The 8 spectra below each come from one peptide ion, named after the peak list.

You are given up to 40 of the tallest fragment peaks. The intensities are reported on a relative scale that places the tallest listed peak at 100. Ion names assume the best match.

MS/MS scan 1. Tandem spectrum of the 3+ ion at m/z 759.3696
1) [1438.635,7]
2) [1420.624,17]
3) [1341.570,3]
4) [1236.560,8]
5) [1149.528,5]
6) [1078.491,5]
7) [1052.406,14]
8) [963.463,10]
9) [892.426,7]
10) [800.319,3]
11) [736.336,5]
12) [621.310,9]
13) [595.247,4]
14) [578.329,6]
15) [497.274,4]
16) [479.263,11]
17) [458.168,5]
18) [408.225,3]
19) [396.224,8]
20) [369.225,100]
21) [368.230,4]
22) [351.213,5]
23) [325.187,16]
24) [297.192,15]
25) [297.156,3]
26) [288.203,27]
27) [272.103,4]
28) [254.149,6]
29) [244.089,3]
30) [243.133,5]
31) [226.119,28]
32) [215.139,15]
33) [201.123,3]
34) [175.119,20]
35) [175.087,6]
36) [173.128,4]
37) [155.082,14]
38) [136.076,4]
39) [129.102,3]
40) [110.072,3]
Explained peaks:
- y1 +R, 175.119
- y3 +PP, 369.225
- y5 +HD, 621.310
- y6 +D, 736.336
- y8 +GV, 892.426
- y13, 1438.635
- b2 +LE, 243.133
- y3-H2O, 351.213
- y13-H2O, 1420.624
- a2, 215.139
- int. PG, 155.082
- int. TV-CO, 173.128
- int. TV, 201.123
- int. PGA, 226.119
- int. PGAV, 325.187
- int. PGAVA, 396.224
- int. PGAVAT, 497.274
- imm(H), 110.072
Putative peptide: LEPGAVATVWSADSGVDHDPPR [highly likely]
Precursor neutral mass: 2275.087 Da

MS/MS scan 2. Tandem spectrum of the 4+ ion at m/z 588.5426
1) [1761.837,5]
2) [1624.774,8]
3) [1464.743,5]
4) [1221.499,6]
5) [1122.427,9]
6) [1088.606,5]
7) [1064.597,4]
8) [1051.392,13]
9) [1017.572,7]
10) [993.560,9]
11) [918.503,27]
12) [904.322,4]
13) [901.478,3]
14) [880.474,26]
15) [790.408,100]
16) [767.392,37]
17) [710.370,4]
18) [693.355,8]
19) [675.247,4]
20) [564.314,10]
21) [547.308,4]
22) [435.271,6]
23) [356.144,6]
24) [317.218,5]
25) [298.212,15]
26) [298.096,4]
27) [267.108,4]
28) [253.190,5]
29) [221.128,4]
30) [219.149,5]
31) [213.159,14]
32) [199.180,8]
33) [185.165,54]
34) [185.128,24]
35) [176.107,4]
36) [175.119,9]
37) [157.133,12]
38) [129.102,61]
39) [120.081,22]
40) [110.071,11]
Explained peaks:
- y1 +R, 175.119
- y3 +IF, 435.271
- y4 +E, 564.314
- y5 +E, 693.355
- y6 +P, 790.408
- y7 +K, 918.503
- y8 +V, 1017.572
- y9 +A, 1088.606
- y12 +FND, 1464.743
- y13 +C(cam), 1624.774
- y14 +H, 1761.837
- b2 +IV, 213.159
- y7-NH3, 901.478
- a2, 185.165
- int. EH, 267.108
- int. HC(cam), 298.096
- int. PEE, 356.144
- imm(H), 110.071
- imm(F), 120.081
Putative peptide: IVFTEHC(cam)FNDAVKPEEIFR [almost certain]
Precursor neutral mass: 2350.141 Da

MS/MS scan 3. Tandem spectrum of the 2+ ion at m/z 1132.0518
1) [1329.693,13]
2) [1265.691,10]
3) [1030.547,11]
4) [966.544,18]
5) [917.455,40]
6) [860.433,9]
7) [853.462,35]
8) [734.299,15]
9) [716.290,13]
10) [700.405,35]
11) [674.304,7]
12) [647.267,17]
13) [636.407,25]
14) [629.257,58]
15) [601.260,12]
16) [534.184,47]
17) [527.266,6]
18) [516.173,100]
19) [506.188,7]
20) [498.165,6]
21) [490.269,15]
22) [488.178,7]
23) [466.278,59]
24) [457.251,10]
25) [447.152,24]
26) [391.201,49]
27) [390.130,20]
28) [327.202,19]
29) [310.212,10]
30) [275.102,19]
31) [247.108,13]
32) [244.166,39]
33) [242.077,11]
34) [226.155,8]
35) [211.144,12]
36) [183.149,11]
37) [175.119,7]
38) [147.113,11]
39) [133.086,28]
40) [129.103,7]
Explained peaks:
- y1 +K, 147.113
- y2 +P, 244.166
- y3 +M(ox), 391.201
- y4 +V, 490.269
- y6 +PI, 700.405
- y7 +C(cam), 860.433
- y8 +G, 917.455
- y9 +L, 1030.547
- y12 +DAL, 1329.693
- b2 +(pyro)-QY, 275.102
- b3 +D, 390.130
- b4 +G, 447.152
- b5 +S, 534.184
- b6 +L, 647.267
- b7 +S, 734.299
- y1-H2O, 129.103
- y2-H2O, 226.155
- y3-CH4SO, 327.202
- y6-CH4SO, 636.407
- y8-CH4SO, 853.462
- y9-CH4SO, 966.544
- y12-CH4SO, 1265.691
- b5-H2O, 516.173
- b6-H2O, 629.257
- b7-H2O, 716.290
- a2, 247.108
- a5, 506.188
- int. PI-CO, 183.149
- int. PI, 211.144
- int. PIV, 310.212
- int. PIVM(ox), 457.251
Putative peptide: (pyro)-QYDGSLSSIDALLGC(cam)PIVM(ox)PK [almost certain]
Precursor neutral mass: 2262.089 Da

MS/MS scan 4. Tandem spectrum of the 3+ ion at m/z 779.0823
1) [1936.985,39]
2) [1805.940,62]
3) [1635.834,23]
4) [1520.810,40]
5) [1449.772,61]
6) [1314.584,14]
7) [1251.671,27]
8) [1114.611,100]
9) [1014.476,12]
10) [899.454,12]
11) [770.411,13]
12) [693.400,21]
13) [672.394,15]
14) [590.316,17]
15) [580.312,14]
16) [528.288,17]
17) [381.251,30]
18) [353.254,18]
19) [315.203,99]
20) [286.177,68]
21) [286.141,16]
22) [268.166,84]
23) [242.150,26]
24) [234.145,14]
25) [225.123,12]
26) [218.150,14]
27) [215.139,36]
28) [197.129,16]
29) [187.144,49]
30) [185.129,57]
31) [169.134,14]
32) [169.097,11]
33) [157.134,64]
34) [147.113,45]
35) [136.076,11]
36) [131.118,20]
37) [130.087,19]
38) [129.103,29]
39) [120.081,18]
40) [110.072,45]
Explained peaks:
- y1 +K, 147.113
- y2 +A, 218.150
- y3 +P, 315.203
- y6 +SST, 590.316
- y11, 1114.611
- y12 +H, 1251.671
- y14 +PT, 1449.772
- y15 +A, 1520.810
- y16 +D, 1635.834
- y18 +GL, 1805.940
- y19 +M, 1936.985
- b2 +AL, 185.129
- b3 +T, 286.177
- y1-H2O, 129.103
- y1-NH3, 130.087
- b3-H2O, 268.166
- b4-H2O, 381.251
- a2, 157.134
- int. AP, 169.097
- int. LT-CO, 187.144
- int. LT-H2O, 197.129
- int. LT, 215.139
- int. IQ, 242.150
- int. GLD, 286.141
- imm(H), 110.072
Putative peptide: ALTLMGLDAPTHPIQSVSSTPAK [almost certain]
Precursor neutral mass: 2334.225 Da

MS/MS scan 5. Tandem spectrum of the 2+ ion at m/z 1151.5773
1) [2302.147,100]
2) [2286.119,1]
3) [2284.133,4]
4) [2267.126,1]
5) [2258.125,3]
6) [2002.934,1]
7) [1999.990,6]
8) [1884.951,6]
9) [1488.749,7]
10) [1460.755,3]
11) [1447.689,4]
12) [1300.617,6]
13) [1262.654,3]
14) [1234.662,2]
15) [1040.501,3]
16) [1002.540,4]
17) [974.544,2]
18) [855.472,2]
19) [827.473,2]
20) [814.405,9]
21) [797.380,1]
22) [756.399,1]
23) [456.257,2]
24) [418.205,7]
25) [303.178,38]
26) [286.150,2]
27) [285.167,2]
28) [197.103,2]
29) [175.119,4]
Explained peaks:
- y1 +R, 175.119
- y2 +Q, 303.178
- y3 +D, 418.205
- y7, 814.405
- y9 +PE, 1040.501
- y11 +PY, 1300.617
- y12 +F, 1447.689
- b4, 456.257
- b7 +TAQ, 756.399
- b8 +V, 855.472
- b9 +F, 1002.540
- b11 +PY, 1262.654
- b13 +PE, 1488.749
- b17, 1884.951
- b18 +D, 1999.990
- y2-H2O, 285.167
- y2-NH3, 286.150
- y7-NH3, 797.380
- b2-NH3, 197.103
- a8, 827.473
- a9, 974.544
- a11, 1234.662
- a13, 1460.755
- prec, 2302.147
Putative peptide: GRLETAQVFPYPEPLADDQR [highly likely]
Precursor neutral mass: 2301.140 Da

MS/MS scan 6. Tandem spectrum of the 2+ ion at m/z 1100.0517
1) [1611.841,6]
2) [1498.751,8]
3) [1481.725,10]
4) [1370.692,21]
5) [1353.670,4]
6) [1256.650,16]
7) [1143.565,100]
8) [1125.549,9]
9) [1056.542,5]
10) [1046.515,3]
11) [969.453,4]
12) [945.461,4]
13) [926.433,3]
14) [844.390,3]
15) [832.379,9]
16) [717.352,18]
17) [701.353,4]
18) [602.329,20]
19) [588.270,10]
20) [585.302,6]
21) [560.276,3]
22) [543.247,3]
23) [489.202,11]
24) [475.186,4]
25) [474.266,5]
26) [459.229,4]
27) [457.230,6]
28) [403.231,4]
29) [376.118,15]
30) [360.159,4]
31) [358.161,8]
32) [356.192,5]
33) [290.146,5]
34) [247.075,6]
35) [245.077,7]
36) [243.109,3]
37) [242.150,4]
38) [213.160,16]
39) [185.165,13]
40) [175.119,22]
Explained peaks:
- y1 +R, 175.119
- y2 +D, 290.146
- y3 +L, 403.231
- y4 +A, 474.266
- y5 +Q, 602.329
- y6 +D, 717.352
- y7 +D, 832.379
- y8 +L, 945.461
- y9 +T, 1046.515
- y10 +P, 1143.565
- y11 +L, 1256.650
- y12 +N, 1370.692
- y13 +Q, 1498.751
- y14 +L, 1611.841
- b2 +VI, 213.160
- b4 +MD, 459.229
- b5 +E, 588.270
- b6 +L, 701.353
- b9 +QNL, 1056.542
- y5-NH3, 585.302
- y10-H2O, 1125.549
- y12-NH3, 1353.670
- y13-NH3, 1481.725
- b8-NH3, 926.433
- a2, 185.165
- a5, 560.276
- int. LQ, 242.150
- int. QN, 243.109
- int. DE, 245.077
- int. MD, 247.075
- int. LQN, 356.192
- int. DEL, 358.161
- int. IMD, 360.159
- int. MDE, 376.118
- int. IMDE, 489.202
Putative peptide: VIMDELQNLPTLDDQALDR [almost certain]
Precursor neutral mass: 2198.089 Da

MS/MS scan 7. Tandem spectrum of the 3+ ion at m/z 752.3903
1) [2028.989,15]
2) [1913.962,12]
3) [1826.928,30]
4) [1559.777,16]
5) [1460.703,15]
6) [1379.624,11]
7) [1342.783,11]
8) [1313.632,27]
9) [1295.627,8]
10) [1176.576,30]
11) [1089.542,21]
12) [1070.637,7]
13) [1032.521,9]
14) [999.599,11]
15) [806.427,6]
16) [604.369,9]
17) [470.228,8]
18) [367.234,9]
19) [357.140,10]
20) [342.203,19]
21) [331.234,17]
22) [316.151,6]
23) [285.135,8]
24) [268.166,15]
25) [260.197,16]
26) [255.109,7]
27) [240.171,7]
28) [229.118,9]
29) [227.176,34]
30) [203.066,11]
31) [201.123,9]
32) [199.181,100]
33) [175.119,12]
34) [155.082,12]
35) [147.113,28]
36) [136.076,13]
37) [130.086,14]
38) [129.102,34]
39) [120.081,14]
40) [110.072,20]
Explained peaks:
- y1 +K, 147.113
- y2 +L, 260.197
- y3 +A, 331.234
- y6 +SSV, 604.369
- y8 +SD, 806.427
- y10 +PE, 1032.521
- y11 +G, 1089.542
- y12 +S, 1176.576
- y13 +H, 1313.632
- y14 +F, 1460.703
- y15 +V, 1559.777
- y18 +PGI, 1826.928
- y19 +S, 1913.962
- y20 +D, 2028.989
- b2 +IL, 227.176
- b3 +D, 342.203
- y1-H2O, 129.102
- y1-NH3, 130.086
- y13-H2O, 1295.627
- a2, 199.181
- int. PG, 155.082
- int. LD-CO, 201.123
- int. DS, 203.066
- int. LD, 229.118
- int. PGI, 268.166
- int. FH, 285.135
- int. LDS, 316.151
- int. DSPG, 357.140
- int. PGIV, 367.234
- imm(H), 110.072
- imm(F), 120.081
Putative peptide: ILDSPGIVFHSGPESDSSVALK [almost certain]
Precursor neutral mass: 2254.149 Da

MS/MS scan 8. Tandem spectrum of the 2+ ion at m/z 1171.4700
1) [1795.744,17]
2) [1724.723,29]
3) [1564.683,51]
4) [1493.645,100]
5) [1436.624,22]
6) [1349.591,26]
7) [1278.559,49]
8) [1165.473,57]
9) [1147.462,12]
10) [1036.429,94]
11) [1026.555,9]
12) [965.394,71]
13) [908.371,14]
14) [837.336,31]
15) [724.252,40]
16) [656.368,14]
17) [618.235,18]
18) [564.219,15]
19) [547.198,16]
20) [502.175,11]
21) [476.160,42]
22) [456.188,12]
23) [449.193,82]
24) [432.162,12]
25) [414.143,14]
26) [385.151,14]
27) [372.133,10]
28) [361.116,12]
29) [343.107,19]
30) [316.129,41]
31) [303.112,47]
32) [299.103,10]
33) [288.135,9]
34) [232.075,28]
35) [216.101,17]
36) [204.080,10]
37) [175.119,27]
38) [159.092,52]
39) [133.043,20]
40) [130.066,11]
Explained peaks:
- y1 +R, 175.119
- y3 +NC(cam), 449.193
- y4 +D, 564.219
- y5 +C(cam), 724.252
- y6 +L, 837.336
- y7 +A, 908.371
- y8 +G, 965.394
- y9 +A, 1036.429
- y10 +E, 1165.473
- y11 +L, 1278.559
- y12 +A, 1349.591
- y13 +S, 1436.624
- y14 +G, 1493.645
- y15 +A, 1564.683
- y16 +C(cam), 1724.723
- y17 +A, 1795.744
- b2 +WE, 316.129
- b3 +C(cam), 476.160
- b4 +A, 547.198
- b5 +A, 618.235
- y3-NH3, 432.162
- y10-H2O, 1147.462
- a2, 288.135
- int. C(cam)A-CO, 204.080
- int. C(cam)A, 232.075
- int. C(cam)AA, 303.112
- int. EC(cam)A-H2O, 343.107
- int. EC(cam)A, 361.116
- imm(C(cam)), 133.043
- imm(W), 159.092
Putative peptide: WEC(cam)AAC(cam)AGSALEAGALC(cam)DNC(cam)R [almost certain]
Precursor neutral mass: 2340.925 Da

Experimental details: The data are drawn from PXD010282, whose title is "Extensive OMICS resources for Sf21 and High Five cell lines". The study's record names Spodoptera frugiperda and Trichoplusia ni. Digestion of the proteins employed trypsin. Processing: isotope clusters collapsed and converted to charge 1; other peaks left as measured.